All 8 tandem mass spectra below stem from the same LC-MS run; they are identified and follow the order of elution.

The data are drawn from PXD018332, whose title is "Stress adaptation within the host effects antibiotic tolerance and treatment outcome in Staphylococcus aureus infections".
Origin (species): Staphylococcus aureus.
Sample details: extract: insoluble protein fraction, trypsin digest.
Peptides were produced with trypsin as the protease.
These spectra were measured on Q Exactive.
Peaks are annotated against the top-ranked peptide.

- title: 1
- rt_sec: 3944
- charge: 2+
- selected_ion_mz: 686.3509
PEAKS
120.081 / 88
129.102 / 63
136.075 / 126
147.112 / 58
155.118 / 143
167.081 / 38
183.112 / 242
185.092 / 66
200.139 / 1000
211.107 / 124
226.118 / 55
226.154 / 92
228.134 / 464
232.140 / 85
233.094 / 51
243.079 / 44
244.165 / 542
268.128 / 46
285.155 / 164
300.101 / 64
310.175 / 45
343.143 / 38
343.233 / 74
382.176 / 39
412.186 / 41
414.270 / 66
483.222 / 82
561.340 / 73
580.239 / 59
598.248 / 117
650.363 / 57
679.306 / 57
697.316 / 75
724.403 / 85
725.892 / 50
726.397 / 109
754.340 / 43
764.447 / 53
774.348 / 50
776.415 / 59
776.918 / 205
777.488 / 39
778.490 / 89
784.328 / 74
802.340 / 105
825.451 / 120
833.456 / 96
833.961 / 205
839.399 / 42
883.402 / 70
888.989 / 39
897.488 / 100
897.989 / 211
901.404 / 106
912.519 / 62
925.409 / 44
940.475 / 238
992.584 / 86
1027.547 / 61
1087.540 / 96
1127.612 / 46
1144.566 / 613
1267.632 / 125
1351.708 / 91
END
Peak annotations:
- 147.112: y1 +K
- 244.165: y2 +P
- 343.233: y3 +V
- 414.270: y4 +A
- 561.340: y5 +F
- 724.403: y6 +Y
- 825.451: y7 +T
- 940.475: y8 +D
- 1087.540: y9 +F
- 1144.566: y10 +G
- 228.134: b2 +NL
- 285.155: b3 +G
- 129.102: y1-H2O
- 226.154: y2-H2O
- 211.107: b2-NH3
- 268.128: b3-NH3
- 200.139: a2
- 382.176: internal YFA
- 412.186: internal TYF
- 483.222: internal TYFA
- 120.081: immonium F
- 136.075: immonium Y
Possible identities:
* NLGFDTYFAVPK: 99%
Intensity explained: 55%

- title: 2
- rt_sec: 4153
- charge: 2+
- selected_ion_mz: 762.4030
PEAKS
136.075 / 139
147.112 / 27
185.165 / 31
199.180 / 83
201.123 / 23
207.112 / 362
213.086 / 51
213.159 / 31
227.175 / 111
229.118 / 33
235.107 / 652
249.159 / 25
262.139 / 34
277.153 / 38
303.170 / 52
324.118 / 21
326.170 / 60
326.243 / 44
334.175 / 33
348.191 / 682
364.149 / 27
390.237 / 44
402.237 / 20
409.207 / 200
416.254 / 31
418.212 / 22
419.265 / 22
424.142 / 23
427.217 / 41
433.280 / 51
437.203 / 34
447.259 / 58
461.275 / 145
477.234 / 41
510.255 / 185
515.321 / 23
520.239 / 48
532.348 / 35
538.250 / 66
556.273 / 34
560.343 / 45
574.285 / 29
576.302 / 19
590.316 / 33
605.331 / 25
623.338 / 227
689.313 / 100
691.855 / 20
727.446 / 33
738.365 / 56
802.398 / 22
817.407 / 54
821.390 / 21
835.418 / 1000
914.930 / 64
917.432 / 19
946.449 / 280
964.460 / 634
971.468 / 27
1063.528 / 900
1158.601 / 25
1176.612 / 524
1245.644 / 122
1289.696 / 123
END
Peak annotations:
- 147.112: y1 +K
- 262.139: y2 +D
- 409.207: y3 +F
- 510.255: y4 +T
- 623.338: y5 +L
- 738.365: y6 +D
- 835.418: y7 +P
- 418.212: y7²⁺
- 964.460: y8 +E
- 1063.528: y9 +V
- 1176.612: y10 +L
- 1289.696: y11 +L
- 235.107: b2 +AY
- 348.191: b3 +L
- 461.275: b4 +L
- 560.343: b5 +V
- 605.331: y5-H2O
- 817.407: y7-H2O
- 946.449: y8-H2O
- 1158.601: y10-H2O
- 207.112: a2
- 433.280: a4
- 532.348: a5
- 185.165: internal LV-CO
- 199.180: internal LL-CO
- 201.123: internal VE-CO
- 213.086: internal PD
- 213.159: internal LV
- 227.175: internal LL
- 229.118: internal VE
- 249.159: internal YL-CO
- 277.153: internal YL
- 326.170: internal VEP
- 326.243: internal LLV
- 364.149: internal TFD
- 390.237: internal YLL
- 427.217: internal PDLT
- 477.234: internal DLTF
- 574.285: internal PDLTF
- 689.313: internal PDLTFD
- 136.075: immonium Y
Possible identities:
* AYLLVEPDLTFDK: 99%
Intensity explained: 90%

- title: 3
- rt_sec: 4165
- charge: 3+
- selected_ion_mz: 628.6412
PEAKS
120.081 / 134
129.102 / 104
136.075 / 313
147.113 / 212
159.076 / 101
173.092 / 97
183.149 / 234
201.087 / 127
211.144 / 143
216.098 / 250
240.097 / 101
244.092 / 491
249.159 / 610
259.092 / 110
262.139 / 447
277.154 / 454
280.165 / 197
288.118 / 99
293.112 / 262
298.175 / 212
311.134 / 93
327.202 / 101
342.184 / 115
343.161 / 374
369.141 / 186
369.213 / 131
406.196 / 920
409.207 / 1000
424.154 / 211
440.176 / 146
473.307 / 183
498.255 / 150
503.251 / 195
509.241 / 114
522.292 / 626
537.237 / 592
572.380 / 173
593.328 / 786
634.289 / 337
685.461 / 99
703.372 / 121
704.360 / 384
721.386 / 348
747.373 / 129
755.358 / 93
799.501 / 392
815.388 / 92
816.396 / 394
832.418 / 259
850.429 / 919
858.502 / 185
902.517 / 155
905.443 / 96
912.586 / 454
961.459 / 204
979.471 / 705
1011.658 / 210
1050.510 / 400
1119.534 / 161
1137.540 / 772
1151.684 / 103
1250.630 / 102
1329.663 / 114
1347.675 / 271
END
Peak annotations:
- 147.113: y1 +K
- 262.139: y2 +D
- 409.207: y3 +F
- 522.292: y4 +L
- 593.328: y5 +A
- 721.386: y6 +Q
- 850.429: y7 +E
- 979.471: y8 +E
- 1050.510: y9 +A
- 1137.540: y10 +S
- 1250.630: y11 +L
- 1347.675: y12 +P
- 277.154: b2 +IY
- 406.196: b3 +E
- 537.237: b4 +M
- 634.289: b5 +P
- 747.373: b6 +L
- 905.443: b8 +SA
- 129.102: y1-H2O
- 703.372: y6-H2O
- 704.360: y6-NH3
- 832.418: y7-H2O
- 961.459: y8-H2O
- 1119.534: y10-H2O
- 1329.663: y12-H2O
- 816.396: b7-H2O
- 249.159: a2
- 509.241: a4
- 159.076: internal SA
- 173.092: internal AE-CO
- 183.149: internal PL-CO
- 201.087: internal AE
- 211.144: internal PL
- 259.092: internal EE
- 280.165: internal PLS-H2O
- 288.118: internal SAE
- 293.112: internal YE
- 298.175: internal PLS
- 342.184: internal MPL
- 369.213: internal PLSA
- 424.154: internal YEM
- 498.255: internal PLSAE
- 120.081: immonium F
- 136.075: immonium Y
Possible identities:
* IYEMPLSAEEQALFDK: 99%
Intensity explained: 78%

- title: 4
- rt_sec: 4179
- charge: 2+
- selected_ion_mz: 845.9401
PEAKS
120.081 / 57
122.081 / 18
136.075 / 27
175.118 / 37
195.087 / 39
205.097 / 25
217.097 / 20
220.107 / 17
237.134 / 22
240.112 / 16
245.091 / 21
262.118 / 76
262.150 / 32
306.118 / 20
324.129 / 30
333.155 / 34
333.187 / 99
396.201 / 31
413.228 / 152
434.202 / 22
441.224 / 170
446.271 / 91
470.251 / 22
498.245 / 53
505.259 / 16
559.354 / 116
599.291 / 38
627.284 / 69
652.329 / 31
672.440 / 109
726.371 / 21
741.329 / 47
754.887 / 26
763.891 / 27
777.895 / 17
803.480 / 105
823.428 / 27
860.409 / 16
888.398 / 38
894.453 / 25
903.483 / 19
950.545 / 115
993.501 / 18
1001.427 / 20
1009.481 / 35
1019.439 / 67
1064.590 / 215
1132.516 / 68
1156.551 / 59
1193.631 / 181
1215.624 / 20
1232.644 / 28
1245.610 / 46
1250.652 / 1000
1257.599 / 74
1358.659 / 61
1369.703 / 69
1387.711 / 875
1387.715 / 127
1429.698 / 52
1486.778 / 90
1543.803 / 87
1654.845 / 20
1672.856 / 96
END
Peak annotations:
- 175.118: y1 +R
- 262.150: y2 +S
- 333.187: y3 +A
- 446.271: y4 +L
- 559.354: y5 +L
- 672.440: y6 +I
- 803.480: y7 +M
- 950.545: y8 +F
- 1064.590: y9 +N
- 1193.631: y10 +E
- 1250.652: y11 +G
- 1387.715: y12 +H
- 1486.778: y13 +V
- 1543.803: y14 +G
- 205.097: b2 +FG
- 441.224: b4 +VH
- 498.245: b5 +G
- 627.284: b6 +E
- 741.329: b7 +N
- 888.398: b8 +F
- 1019.439: b9 +M
- 1132.516: b10 +I
- 1245.610: b11 +L
- 1232.644: y11-H2O
- 1369.703: y12-H2O
- 763.891: y14-NH3²⁺
- 1001.427: b9-H2O
- 413.228: a4
- 470.251: a5
- 599.291: a6
- 860.409: a8
- 195.087: internal HG
- 237.134: internal VH
- 262.118: internal NF
- 306.118: internal HGE-H2O
- 324.129: internal HGE
- 120.081: immonium F
Possible identities:
* FGVHGENFMILLASR: 99%
Intensity explained: 68%

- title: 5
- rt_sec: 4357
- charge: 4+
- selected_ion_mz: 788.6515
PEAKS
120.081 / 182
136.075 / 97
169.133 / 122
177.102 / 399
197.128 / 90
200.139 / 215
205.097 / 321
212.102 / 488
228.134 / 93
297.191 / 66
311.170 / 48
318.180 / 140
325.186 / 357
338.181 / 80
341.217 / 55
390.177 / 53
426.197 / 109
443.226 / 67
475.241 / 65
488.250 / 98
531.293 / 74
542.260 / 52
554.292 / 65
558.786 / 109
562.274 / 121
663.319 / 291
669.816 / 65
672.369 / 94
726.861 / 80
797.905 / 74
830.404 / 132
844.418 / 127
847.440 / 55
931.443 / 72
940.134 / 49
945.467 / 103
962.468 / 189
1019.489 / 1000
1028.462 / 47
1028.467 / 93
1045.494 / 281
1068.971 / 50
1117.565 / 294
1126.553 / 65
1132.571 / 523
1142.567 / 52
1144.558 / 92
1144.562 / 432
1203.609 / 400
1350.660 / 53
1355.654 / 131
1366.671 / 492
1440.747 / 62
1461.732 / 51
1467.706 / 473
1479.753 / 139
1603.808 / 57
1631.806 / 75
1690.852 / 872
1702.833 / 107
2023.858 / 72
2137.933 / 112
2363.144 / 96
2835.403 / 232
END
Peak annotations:
- 338.181: y2 +YR
- 475.241: y3 +H
- 562.274: y4 +S
- 663.319: y5 +T
- 847.440: y7 +IA
- 962.468: y8 +D
- 1019.489: y9 +G
- 1132.571: y10 +I
- 1203.609: y11 +A
- 1366.671: y12 +Y
- 1479.753: y13 +I
- 1690.852: y15 +PN
- 945.467: y25³⁺
- 205.097: b2 +GF
- 318.180: b3 +I
- 1461.732: b13
- 1144.562: b21-NH3²⁺
- 177.102: a2
- 169.133: internal PV-CO
- 197.128: internal PV
- 200.139: internal NI-CO
- 212.102: internal PN
- 228.134: internal NI
- 311.170: internal PVN
- 325.186: internal PNI
- 426.197: internal PVND
- 488.250: internal PNIY
- 554.292: internal PVNDK
- 672.369: internal PNIYAI
- 120.081: immonium F
- 136.075: immonium Y
Possible identities:
* GFIPVNDKFETNVPNIYAIGDIATSHYR: 99%
Intensity explained: 69%

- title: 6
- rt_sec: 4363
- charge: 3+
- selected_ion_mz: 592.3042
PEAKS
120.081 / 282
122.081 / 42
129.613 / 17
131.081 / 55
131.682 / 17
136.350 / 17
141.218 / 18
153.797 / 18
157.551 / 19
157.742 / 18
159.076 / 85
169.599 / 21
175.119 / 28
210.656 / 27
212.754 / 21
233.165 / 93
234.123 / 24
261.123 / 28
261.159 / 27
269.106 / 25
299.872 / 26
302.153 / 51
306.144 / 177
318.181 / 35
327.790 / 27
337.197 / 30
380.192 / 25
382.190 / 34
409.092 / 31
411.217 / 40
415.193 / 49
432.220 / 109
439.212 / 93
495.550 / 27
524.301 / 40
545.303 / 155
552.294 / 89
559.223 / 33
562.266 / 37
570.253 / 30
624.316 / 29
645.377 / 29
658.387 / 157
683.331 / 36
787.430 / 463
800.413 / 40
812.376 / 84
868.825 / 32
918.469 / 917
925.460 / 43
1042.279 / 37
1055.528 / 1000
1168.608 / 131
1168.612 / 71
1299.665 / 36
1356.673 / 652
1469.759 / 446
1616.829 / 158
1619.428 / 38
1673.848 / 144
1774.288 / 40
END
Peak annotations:
- 175.119: y1 +R
- 432.220: y3 +QE
- 545.303: y4 +I
- 658.387: y5 +I
- 787.430: y6 +E
- 918.469: y7 +M
- 1055.528: y8 +H
- 1168.612: y9 +L
- 1356.673: y11 +GM
- 1469.759: y12 +L
- 1616.829: y13 +F
- 1673.848: y14 +G
- 159.076: b2 +TG
- 306.144: b3 +F
- 415.193: y3-NH3
- 131.081: a2
- 233.165: internal FL-CO
- 261.159: internal FL
- 269.106: internal HM
- 302.153: internal LGM
- 318.181: internal GFL
- 382.190: internal MLH
- 439.212: internal GMLH
- 120.081: immonium F
Possible identities:
* TGFLGMLHMEIIQER: 99%
Intensity explained: 80%

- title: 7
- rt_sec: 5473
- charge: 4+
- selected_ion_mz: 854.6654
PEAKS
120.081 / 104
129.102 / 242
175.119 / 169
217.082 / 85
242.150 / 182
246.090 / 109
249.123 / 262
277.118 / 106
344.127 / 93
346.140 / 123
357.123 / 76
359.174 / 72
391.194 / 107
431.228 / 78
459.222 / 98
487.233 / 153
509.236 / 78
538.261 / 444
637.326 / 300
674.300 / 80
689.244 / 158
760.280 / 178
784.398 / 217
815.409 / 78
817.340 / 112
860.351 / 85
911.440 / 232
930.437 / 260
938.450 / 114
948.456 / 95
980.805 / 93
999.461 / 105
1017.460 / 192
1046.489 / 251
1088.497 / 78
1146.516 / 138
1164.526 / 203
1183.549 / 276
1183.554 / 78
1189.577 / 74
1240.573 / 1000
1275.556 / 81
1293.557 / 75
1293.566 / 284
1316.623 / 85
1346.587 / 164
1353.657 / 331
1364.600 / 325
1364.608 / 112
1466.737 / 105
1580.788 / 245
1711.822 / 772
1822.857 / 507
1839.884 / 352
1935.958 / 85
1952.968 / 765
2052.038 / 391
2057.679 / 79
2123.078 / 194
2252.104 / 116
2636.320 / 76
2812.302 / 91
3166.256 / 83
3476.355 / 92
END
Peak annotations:
- 175.119: y1 +R
- 391.194: y3 +TD
- 538.261: y4 +F
- 637.326: y5 +V
- 784.398: y6 +F
- 1046.489: y8 +DF
- 1183.554: y9 +H
- 1240.573: y10 +G
- 1353.657: y11 +L
- 1466.737: y12 +L
- 1580.788: y13 +N
- 1711.822: y14 +M
- 1839.884: y15 +Q
- 1952.968: y16 +L
- 2052.038: y17 +V
- 2123.078: y18 +A
- 2252.104: y19 +E
- 277.118: b2 +EF
- 948.456: b8
- 1164.526: b10 +SE
- 1293.566: b11 +E
- 1364.600: b12 +A
- 1316.623: b23²⁺
- 1822.857: y15-NH3
- 911.440: y15-H2O²⁺
- 1935.958: y16-NH3
- 346.140: b3-H2O
- 459.222: b4-H2O
- 815.409: b7-H2O
- 930.437: b8-H2O
- 1017.460: b9-H2O
- 509.236: b9-H2O²⁺
- 1146.516: b10-H2O
- 1275.556: b11-H2O
- 1346.587: b12-H2O
- 674.300: b12-NH3²⁺
- 249.123: a2
- 217.082: internal SE
- 242.150: internal LQ
- 246.090: internal MN
- 344.127: internal PMD
- 359.174: internal MNL
- 487.233: internal LQMN
- 689.244: internal PMDSEE
- 120.081: immonium F
Possible identities:
* EFSLKPMDSEEAVLQMNLLGHDFFVFTDR: 99%
Intensity explained: 83%

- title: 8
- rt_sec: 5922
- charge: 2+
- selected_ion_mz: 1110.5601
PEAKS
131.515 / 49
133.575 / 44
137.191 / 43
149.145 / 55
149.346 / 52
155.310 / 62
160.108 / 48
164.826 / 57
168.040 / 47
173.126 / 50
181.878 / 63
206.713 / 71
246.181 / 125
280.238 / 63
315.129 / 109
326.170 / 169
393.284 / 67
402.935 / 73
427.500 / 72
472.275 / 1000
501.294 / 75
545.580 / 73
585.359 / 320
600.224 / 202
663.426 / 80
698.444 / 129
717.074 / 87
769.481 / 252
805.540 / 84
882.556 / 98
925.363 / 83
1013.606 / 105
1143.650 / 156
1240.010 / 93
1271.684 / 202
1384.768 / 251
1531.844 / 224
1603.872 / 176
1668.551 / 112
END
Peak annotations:
- 246.181: y2 +VK
- 472.275: y4 +PE
- 585.359: y5 +L
- 698.444: y6 +L
- 769.481: y7 +A
- 882.556: y8 +I
- 1013.606: y9 +M
- 1271.684: y11 +EE
- 1384.768: y12 +L
- 1531.844: y13 +F
- 600.224: b6-H2O
- 315.129: internal NEA
- 326.170: internal PEV
Possible identities:
* EASSNEAFLEEMIALLPEVK: 99%
Intensity explained: 62%